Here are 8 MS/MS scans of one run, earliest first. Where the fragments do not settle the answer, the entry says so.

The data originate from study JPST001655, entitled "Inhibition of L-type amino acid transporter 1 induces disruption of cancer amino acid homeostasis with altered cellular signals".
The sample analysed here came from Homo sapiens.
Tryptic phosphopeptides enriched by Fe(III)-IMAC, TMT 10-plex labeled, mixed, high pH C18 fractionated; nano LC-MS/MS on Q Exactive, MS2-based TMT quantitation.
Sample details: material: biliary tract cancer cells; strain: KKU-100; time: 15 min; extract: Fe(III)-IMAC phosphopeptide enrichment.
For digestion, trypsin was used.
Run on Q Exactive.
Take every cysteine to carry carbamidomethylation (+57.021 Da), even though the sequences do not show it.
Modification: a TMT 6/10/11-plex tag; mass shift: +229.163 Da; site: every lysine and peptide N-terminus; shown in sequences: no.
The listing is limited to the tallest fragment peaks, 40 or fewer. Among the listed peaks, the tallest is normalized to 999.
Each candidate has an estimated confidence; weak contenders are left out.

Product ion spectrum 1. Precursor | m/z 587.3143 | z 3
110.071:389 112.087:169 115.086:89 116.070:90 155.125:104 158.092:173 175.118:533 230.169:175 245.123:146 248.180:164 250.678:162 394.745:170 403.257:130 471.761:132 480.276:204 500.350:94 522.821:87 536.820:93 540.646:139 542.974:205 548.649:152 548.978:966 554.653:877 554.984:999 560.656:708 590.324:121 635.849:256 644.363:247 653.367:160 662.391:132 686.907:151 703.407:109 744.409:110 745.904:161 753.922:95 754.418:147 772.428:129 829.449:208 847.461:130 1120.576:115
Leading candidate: RRPGHGS(+79.97)LTNISR - firm
Mods: phosphorylation on S7 | Calculated mass: 1758.9206 Da | Protein: SLIT-ROBO Rho GTPase-activating protein 1 (SRGAP1, Q7Z6B7)
Peak assignments:
110.071	immonium H
112.087	immonium R-NH3
158.092	y(1)-NH3
175.118	y(1)
230.169	cleaved tag
245.123	y(2)-NH3
480.276	b(7)-H3PO4++
536.820	b(8)-H3PO4++
554.653	prec-H3PO4+++
554.984	prec-H3PO4+++ M+1
590.324	y(5)
644.363	b(10)-H3PO4++
703.407	y(6)
744.409	b(12)-H3PO4++
772.428	y(7)-H3PO4
829.449	y(8)-H3PO4
1120.576	y(11)-H3PO4

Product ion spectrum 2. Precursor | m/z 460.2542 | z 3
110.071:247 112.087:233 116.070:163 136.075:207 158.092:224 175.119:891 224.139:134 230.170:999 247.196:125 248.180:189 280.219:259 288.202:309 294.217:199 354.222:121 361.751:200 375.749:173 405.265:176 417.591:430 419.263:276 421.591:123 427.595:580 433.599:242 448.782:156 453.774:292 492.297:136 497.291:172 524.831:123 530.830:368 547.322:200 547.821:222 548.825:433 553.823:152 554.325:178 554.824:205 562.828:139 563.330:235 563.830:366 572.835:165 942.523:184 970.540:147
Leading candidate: KYSS(+79.97)SLR - tentative; alternatively KYSSS(+79.97)LR - tentative; alternatively KYS(+79.97)SSLR - speculative
The fragments leave the site open.
Protein: Pleckstrin homology-like domain family B member 2 (PHLDB2, Q86SQ0)
Peak assignments (first sequence):
112.087	immonium R-NH3
136.075	immonium Y
158.092	y(1)-NH3
175.119	y(1)
230.170	cleaved tag
288.202	y(2)
294.217	b(1)++
375.749	b(2)++
419.263	b(3)++
427.595	prec-H3PO4+++
453.774	b(4)-H3PO4++
497.291	b(5)-H3PO4++

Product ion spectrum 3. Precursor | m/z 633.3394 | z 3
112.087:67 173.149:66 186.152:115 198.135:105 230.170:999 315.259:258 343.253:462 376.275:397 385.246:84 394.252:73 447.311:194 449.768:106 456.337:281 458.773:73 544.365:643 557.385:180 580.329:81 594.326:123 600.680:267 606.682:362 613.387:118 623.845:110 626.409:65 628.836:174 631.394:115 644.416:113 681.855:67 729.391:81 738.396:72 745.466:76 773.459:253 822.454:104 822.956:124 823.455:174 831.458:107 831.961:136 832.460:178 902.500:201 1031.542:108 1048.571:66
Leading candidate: LITSEEERS(+79.97)PAK - firm
Mods: phosphorylation on S9 | Calculated mass: 1896.9964 Da | Protein: TP53-binding protein 1 (TP53BP1, Q12888)
Peak assignments:
112.087	immonium R-NH3
230.170	cleaved tag
315.259	a(1)
343.253	b(1)
376.275	y(1)
385.246	y(5)-H3PO4++
447.311	y(2)
449.768	y(6)-H3PO4++
456.337	b(2)
544.365	y(3)
557.385	b(3)
594.326	b(8)++
600.680	prec-H3PO4+++
613.387	y(4)-H3PO4
626.409	b(4)-H2O
628.836	b(9)-H3PO4++
644.416	b(4)
729.391	y(11)-H3PO4++
745.466	a(5)
773.459	b(5)
902.500	b(6)
1031.542	b(7)

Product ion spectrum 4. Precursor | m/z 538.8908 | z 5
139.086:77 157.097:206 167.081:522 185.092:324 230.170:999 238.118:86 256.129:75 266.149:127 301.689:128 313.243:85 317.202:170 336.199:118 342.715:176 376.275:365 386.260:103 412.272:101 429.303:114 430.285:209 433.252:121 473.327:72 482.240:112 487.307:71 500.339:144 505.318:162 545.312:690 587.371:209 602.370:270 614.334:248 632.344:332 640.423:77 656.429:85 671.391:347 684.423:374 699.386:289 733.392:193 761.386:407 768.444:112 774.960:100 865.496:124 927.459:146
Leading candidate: SLDSEPSVPSAAKPPS(+79.97)PEK - firm
Mods: phosphorylation on S16 | Calculated mass: 2689.4184 Da | Protein: Pogo transposable element with ZNF domain (POGZ, Q7Z3K3)
Peak assignments:
157.097	internal PS-CO
167.081	internal PS-H2O
185.092	internal PS
230.170	cleaved tag
238.118	internal PSA-H2O
256.129	internal PSA
301.689	y(3)++
317.202	b(1)
336.199	y(4)-H3PO4++
376.275	y(1)
412.272	b(2)-H2O
429.303	internal AK
430.285	b(2)
433.252	y(6)-H3PO4++
482.240	y(6)++
487.307	y(2)-H2O
500.339	internal AAK
505.318	y(2)
545.312	b(3)
587.371	internal SAAK
602.370	y(3)
614.334	b(4)-H2O
632.344	b(4)
671.391	y(4)-H3PO4
684.423	internal PSAAK
733.392	a(5)
761.386	b(5)
768.444	y(5)-H3PO4
774.960	y(11)-H3PO4++
865.496	y(6)-H3PO4
927.459	b(7)-H2O

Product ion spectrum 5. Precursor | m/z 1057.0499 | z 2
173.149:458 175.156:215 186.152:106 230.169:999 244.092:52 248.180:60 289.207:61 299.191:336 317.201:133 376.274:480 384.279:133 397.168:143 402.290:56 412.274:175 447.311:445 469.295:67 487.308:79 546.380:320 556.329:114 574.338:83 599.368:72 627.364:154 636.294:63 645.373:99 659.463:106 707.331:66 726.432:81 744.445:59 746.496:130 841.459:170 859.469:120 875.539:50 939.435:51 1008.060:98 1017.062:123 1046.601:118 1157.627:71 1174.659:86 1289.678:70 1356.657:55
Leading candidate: S(+79.97)IGSAVDQGNESIVAK - firm
Mods: phosphorylation on S1 | Calculated mass: 2112.0870 Da | Protein: Rac GTPase-activating protein 1 (RACGAP1, Q9H0H5)
Peak assignments:
230.169	cleaved tag
244.092	internal DQ
376.274	y(1)
397.168	b(1)
412.274	b(2)-H3PO4
447.311	y(2)
469.295	b(3)-H3PO4
546.380	y(3)
556.329	b(4)-H3PO4
627.364	b(5)-H3PO4
636.294	b(4)-H2O
659.463	y(4)
707.331	b(5)-H2O
726.432	b(6)-H3PO4
746.496	y(5)
841.459	b(7)-H3PO4
875.539	y(6)
939.435	b(7)
1008.060	prec-H3PO4++
1046.601	y(8)
1157.627	y(9)-NH3
1174.659	y(9)
1289.678	y(10)
1356.657	b(12)-H3PO4

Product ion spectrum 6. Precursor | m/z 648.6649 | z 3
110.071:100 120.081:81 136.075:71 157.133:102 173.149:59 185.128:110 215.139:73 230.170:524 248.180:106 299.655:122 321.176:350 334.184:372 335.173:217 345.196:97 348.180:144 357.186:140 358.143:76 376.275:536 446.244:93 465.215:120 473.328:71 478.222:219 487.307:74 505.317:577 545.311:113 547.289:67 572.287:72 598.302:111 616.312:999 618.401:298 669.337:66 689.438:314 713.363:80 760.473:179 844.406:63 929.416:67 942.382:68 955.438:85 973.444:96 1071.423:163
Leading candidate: DTTS(+79.97)PMELAALEK - firm
Mods: phosphorylation on S4 | Calculated mass: 1942.9728 Da | Protein: Phosphofurin acidic cluster sorting protein 1 (PACS1, Q6VY07)
Peak assignments:
157.133	internal LA-CO
185.128	internal LA
230.170	cleaved tag
345.196	b(1)
358.143	internal PME
376.275	y(1)
446.244	b(2)
487.307	y(2)-H2O
505.317	y(2)
547.289	b(3)
616.312	b(4)-H3PO4
618.401	y(3)
689.438	y(4)
713.363	b(5)-H3PO4
760.473	y(5)
844.406	b(6)-H3PO4
942.382	b(6)
973.444	b(7)-H3PO4
1071.423	b(7)

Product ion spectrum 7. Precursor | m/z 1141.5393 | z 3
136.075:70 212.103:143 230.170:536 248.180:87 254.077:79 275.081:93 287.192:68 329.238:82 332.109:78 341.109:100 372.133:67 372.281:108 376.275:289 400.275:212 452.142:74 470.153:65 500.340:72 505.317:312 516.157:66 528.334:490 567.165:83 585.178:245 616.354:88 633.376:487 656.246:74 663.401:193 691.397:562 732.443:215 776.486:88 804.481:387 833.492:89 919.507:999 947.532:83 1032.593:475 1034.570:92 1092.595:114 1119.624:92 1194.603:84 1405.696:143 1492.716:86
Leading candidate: GIQYIDLSS(+79.97)DSEDVVSPNCSNTVQEK - tentative; alternatively GIQYIDLSSDS(+79.97)EDVVSPNCSNTVQEK - speculative; alternatively GIQYIDLSSDSEDVVS(+79.97)PNCSNTVQEK - speculative
The fragments leave the site open.
Protein: SWI/SNF-related matrix-associated actin-dependent regulator of chromatin subfamily A containing DEAD/H box 1 (SMARCAD1, Q9H4L7)
Peak assignments (first sequence):
136.075	immonium Y
212.103	internal PN
230.170	cleaved tag
275.081	internal NC
287.192	b(1)
332.109	internal DSE
372.133	internal PNC
372.281	a(2)
376.275	y(1)
400.275	b(2)
500.340	a(3)
505.317	y(2)
528.334	b(3)
616.354	y(3)-NH3
633.376	y(3)
663.401	a(4)
691.397	b(4)
732.443	y(4)
776.486	a(5)
804.481	b(5)
833.492	y(5)
919.507	b(6)
947.532	y(6)
1032.593	b(7)
1034.570	y(7)
1119.624	b(8)
1194.603	y(8)
1405.696	y(10)
1492.716	y(11)

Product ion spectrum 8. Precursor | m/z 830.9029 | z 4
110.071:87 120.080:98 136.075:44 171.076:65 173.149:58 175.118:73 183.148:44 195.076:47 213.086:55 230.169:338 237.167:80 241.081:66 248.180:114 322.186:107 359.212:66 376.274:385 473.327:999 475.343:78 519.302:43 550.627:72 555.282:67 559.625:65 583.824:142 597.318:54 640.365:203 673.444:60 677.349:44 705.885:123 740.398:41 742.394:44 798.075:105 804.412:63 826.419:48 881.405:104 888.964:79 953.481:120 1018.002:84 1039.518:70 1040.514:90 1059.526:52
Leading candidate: SFSKEELMS(+79.97)S(+79.97)DLEETAGSTSIPK - tentative; alternatively SFSKEELMS(+79.97)SDLEETAGS(+79.97)TSIPK - speculative; alternatively SFSKEELMS(+79.97)SDLEET(+79.97)AGSTSIPK - speculative; alternatively SFSKEELMS(+79.97)SDLEETAGST(+79.97)SIPK - speculative
The fragments leave the site open.
Peak assignments (first sequence):
120.080	immonium F
230.169	cleaved tag
237.167	y(2)++
376.274	y(1)
473.327	y(2)
519.302	b(5)++
583.824	b(6)++
640.365	b(7)++
673.444	y(4)
705.885	b(8)++
740.398	b(9)-H3PO4++
881.405	b(11)-H3PO4++